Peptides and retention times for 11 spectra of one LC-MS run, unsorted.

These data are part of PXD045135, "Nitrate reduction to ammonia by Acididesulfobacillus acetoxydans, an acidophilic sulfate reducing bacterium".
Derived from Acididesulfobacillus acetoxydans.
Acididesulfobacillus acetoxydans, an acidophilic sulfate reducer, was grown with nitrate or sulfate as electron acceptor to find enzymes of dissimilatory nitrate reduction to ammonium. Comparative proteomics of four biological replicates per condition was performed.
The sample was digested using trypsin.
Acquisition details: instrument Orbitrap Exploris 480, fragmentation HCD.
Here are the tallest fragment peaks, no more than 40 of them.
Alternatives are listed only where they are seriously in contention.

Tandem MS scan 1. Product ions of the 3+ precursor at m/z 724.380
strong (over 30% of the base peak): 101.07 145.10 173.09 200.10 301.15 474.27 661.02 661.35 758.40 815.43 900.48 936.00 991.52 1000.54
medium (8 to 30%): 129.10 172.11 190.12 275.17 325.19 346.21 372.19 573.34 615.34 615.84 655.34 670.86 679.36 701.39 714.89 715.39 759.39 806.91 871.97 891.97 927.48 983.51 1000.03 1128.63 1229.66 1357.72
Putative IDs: {"TAQAGLNSAQTQGKNQVGAAQK": "99%"}
Matched peaks:
101.07: imm. Q
129.10: y1-18
145.10: a2
172.11: int. AQ-28
173.09: b2
200.10: int. AQ
275.17: y2
301.15: b3
346.21: y3
372.19: b4
474.27: y5
573.34: y6
615.34: y12(2+)
615.84: y12(2+)+i
670.86: y13-17(2+)
701.39: y7
714.89: y14(2+)
715.39: y14(2+)+i
758.40: y15(2+)
806.91: y16-17(2+)
871.97: y17(2+)
891.97: y18-17(2+)
900.48: y18(2+)
927.48: y19-17(2+)
936.00: y19(2+)
991.52: y20-17(2+)
1000.03: y20(2+)
1128.63: y11
1229.66: y12
1357.72: y13
Eluted at 8.5 min

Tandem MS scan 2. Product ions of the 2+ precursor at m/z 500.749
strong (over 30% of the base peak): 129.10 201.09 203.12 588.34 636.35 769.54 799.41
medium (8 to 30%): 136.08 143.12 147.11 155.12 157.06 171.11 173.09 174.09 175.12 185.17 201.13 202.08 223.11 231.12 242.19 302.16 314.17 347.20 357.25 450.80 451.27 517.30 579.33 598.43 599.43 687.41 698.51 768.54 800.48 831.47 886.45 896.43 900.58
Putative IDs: {"NSYGQYLR": "99%"}
Matched peaks:
136.08: imm. Y
174.09: a2
175.12: y1
202.08: b2
451.27: y3
579.33: y4
636.35: y5
799.41: y6
886.45: y7
Apparently also in the isolation window: AELVAAVAEK [z=2] - y1 147.11, b2 201.09, b3 314.17, y3 347.20, y5 517.30, y6 588.34, y7 687.41
Eluted at 16.5 min

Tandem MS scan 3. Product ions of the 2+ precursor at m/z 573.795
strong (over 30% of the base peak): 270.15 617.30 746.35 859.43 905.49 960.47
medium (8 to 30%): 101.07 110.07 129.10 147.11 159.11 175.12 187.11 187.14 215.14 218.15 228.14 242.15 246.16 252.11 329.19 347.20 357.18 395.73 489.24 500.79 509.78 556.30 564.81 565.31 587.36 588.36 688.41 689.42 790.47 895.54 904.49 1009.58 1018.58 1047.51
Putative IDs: {"VSTIEQNEAR": "99%"}
Matched peaks:
101.07: imm. Q
159.11: a2
175.12: y1
187.11: b2
187.14: int. TI-28
215.14: int. TI
246.16: y2
270.15: b3-18
489.24: y4
617.30: y5
746.35: y6
859.43: y7
960.47: y8
1047.51: y9
Apparently also in the isolation window: GALDTTGVQKR [z=2] - b4 357.18, y5 587.36, y6 688.41, y8 904.49
Eluted at 7.3 min

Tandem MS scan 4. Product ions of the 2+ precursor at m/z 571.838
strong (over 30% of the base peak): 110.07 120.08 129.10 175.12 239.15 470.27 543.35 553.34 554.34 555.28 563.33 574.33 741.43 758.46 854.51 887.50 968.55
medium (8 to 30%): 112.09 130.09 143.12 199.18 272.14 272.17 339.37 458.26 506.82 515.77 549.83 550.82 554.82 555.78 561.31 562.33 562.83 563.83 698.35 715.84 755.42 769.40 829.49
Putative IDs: {"VREALTALNR": "99%"}
Matched peaks:
112.09: imm. R-17
175.12: y1
239.15: b2-17
272.14: y2-17
470.27: int. REAL
562.83: precursor-18(2+)
563.33: precursor-17(2+)
574.33: y5
741.43: b7
758.46: y7
854.51: b8
887.50: y8
968.55: b9
Eluted at 12.0 min

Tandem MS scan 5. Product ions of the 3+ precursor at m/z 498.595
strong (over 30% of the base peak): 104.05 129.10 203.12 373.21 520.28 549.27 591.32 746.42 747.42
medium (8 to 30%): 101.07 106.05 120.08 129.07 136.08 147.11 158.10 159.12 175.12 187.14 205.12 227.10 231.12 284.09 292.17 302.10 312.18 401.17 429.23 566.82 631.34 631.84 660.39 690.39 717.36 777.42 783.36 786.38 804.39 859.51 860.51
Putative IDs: {"GAYKEPASVAFPEK": "99%"}
Matched peaks:
101.07: a2
120.08: imm. F
129.07: b2
129.10: y1-18
136.08: imm. Y
147.11: y1
227.10: int. EP
292.17: int. YK
373.21: y3
520.28: y4
549.27: b5
591.32: y5
690.39: y6
717.36: b7
777.42: y7
786.38: b8-18
804.39: b8
Eluted at 16.2 min

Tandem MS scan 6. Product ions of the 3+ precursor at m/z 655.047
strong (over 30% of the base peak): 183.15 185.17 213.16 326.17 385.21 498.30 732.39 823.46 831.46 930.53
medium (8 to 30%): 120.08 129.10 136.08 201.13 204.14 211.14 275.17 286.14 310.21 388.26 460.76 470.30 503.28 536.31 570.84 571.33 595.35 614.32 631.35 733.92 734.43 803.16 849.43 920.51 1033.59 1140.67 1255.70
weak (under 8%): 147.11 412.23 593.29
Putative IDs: {"VIGDIPLDPLVVTQDLAGK": "99%"}
Matched peaks:
129.10: y1-18
147.11: y1
183.15: int. IP-28
185.17: a2
201.13: int. VT
204.14: y2
211.14: int. IP
213.16: b2
275.17: y3
286.14: int. IGD
310.21: int. PLV
326.17: int. DIP
385.21: b4
388.26: y4
470.30: a5
498.30: b5
503.28: y5
536.31: int. PLDPL
570.84: y11(2+)
595.35: b6
614.32: y6-17
631.35: y6
732.39: y7
823.46: b8
831.46: y8
920.51: b9
930.53: y9
1033.59: b10
1140.67: y11
1255.70: y12
Eluted at 43.4 min

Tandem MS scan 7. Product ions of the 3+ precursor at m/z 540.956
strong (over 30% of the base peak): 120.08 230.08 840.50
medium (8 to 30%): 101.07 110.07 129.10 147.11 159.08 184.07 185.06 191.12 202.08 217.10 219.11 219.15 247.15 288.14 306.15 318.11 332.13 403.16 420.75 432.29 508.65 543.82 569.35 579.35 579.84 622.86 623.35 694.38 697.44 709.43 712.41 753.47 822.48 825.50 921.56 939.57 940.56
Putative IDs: {"NDFSAFVSALHTALK": "99%"}
Matched peaks:
110.07: imm. H
120.08: imm. F
129.10: y1-18
147.11: y1
159.08: int. SA
191.12: int. AF-28
202.08: a2
219.11: int. AF
219.15: int. FV-28
230.08: b2
247.15: int. FV
288.14: int. FSA-18
306.15: int. FSA
420.75: y8(2+)
432.29: y4
543.82: y10(2+)
569.35: y5
579.35: y11(2+)
622.86: y12(2+)
753.47: y7
822.48: y8-18
840.50: y8
921.56: y9-18
939.57: y9
Eluted at 42.3 min

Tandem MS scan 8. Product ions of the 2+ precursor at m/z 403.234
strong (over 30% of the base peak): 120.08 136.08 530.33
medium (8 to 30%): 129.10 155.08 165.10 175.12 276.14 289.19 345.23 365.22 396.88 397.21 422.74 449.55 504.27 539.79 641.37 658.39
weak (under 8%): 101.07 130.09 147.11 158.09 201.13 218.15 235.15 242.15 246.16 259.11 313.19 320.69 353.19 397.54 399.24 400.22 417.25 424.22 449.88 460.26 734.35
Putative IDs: {"FQLQAAK": "99%"}
Matched peaks:
101.07: imm. Q
120.08: imm. F
129.10: y1-18
130.09: y1-17
147.11: y1
201.13: y2-17
218.15: y2
242.15: int. QL
259.11: b2-17
276.14: b2
289.19: y3
313.19: int. LQA
399.24: y4-18
400.22: y4-17
417.25: y4
530.33: y5
641.37: y6-17
658.39: y6
Eluted at 12.6 min

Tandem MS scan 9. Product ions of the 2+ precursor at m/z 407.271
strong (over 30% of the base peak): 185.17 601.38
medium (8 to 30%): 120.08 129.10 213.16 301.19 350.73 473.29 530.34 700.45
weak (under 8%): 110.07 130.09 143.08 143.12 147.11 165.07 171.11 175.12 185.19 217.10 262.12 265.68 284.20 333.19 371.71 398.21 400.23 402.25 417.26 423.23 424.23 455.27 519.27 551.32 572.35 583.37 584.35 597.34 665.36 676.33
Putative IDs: {"IVALNRK": "99%"}
Matched peaks:
129.10: y1-18
130.09: y1-17
143.12: int. VA-28
147.11: y1
171.11: int. VA
185.17: a2
213.16: b2
265.68: y4(2+)
284.20: b3
301.19: y5(2+)
350.73: y6(2+)
400.23: y3-17
417.26: y3
455.27: int. ALNR
530.34: y4
584.35: y5-17
601.38: y5
700.45: y6
Eluted at 6.6 min

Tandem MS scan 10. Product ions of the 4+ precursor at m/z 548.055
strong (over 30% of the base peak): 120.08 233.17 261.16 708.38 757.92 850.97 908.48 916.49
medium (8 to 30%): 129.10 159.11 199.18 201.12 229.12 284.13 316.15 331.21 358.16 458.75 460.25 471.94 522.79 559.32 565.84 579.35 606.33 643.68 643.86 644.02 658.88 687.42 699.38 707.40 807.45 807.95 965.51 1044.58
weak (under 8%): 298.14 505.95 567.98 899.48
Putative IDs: {"FLLDSVVEEIKGGDKVEGVR": "99%"}
Matched peaks:
120.08: imm. F
201.12: int. LD-28
229.12: int. LD
233.17: a2
261.16: b2
298.14: int. LDS-18
316.15: int. LDS
331.21: y3
358.16: int. VEE
458.75: y9(2+)
460.25: y4
522.79: y10(2+)
559.32: y5
579.35: y11(2+)
643.68: y18(3+)
643.86: y12(2+)
644.02: y18(3+)+i
687.42: y6
699.38: y13-18(2+)
708.38: y13(2+)
757.92: y14(2+)
807.45: y15(2+)
807.95: y15(2+)+i
850.97: y16(2+)
899.48: y17-18(2+)
908.48: y17(2+)
916.49: y9
1044.58: y10
Eluted at 34.9 min

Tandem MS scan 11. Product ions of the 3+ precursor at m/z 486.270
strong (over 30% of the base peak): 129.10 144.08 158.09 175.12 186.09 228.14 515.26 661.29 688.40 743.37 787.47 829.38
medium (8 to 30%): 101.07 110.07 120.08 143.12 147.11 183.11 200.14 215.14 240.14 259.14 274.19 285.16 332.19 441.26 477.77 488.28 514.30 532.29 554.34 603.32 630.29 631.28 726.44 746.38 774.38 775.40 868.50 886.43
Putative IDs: {"RVQGIQATDVDVR": "99%"}
Matched peaks:
101.07: imm. Q
158.09: y1-17
175.12: y1
274.19: y2
285.16: int. VQG
441.26: b4
488.28: y4
554.34: b5
603.32: y5
775.40: y7
886.43: y8-17
Eluted at 13.3 min